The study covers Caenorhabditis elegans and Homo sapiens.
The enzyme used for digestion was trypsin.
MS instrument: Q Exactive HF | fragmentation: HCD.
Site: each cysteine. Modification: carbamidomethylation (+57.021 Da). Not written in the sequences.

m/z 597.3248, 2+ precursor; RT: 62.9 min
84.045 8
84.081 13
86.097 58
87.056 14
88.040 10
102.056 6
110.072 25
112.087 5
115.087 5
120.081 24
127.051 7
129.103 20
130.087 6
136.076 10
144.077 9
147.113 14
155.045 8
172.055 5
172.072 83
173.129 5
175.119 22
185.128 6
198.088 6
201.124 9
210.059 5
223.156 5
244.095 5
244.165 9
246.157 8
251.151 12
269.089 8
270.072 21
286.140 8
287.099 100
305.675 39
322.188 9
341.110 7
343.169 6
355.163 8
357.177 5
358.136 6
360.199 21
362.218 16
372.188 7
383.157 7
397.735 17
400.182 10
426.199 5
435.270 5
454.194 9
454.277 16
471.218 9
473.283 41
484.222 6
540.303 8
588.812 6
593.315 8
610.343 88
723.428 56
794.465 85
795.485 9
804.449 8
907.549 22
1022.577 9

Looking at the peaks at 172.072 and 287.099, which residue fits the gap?
Difference 115.027, in line with aspartate (D) (residue mass 115.027).

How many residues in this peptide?
The peptide has 11 residues.

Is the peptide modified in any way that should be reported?
No reportable modification.

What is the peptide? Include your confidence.
NGDIALHLNAR - 99%

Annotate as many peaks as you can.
{"Imm-L/I": 86.097, "a1": 87.056, "Imm-D": 88.040, "Imm-H": 110.072, "Imm-R-NH3": 112.087, "a2": 144.077, "b2-NH3": 155.045, "b2": 172.072, "y1": 175.119, "int(IA)": 185.128, "int(LH-CO)": 223.156, "y2": 246.157, "int(LH)": 251.151, "b3-H2O": 269.089, "b3-NH3": 270.072, "int(GDI)": 286.140, "b3": 287.099, "y5^2": 305.675, "int(ALH)": 322.188, "y3-NH3": 343.169, "int(GDIA)": 357.177, "y3": 360.199, "y6^2": 362.218, "a4": 372.188, "b4-NH3": 383.157, "y7^2": 397.735, "b4": 400.182, "int(IALH)": 435.270, "b5-NH3": 454.194, "y8^2": 454.277, "b5": 471.218, "y4": 473.283, "y10^2": 540.303, "prec-NH3^2": 588.812, "y5-NH3": 593.315, "y5": 610.343, "y6": 723.428, "y7": 794.465, "y8": 907.549, "y9": 1022.577}

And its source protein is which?
32 kDa GBP (lec-2, Q20684, Caenorhabditis elegans), residues 1153 to 1163.

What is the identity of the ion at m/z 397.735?
The peak at m/z 397.735 belongs to y7^2, i.e. the last 7 residues (ALHLNAR), charge 2+.

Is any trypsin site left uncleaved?
None present.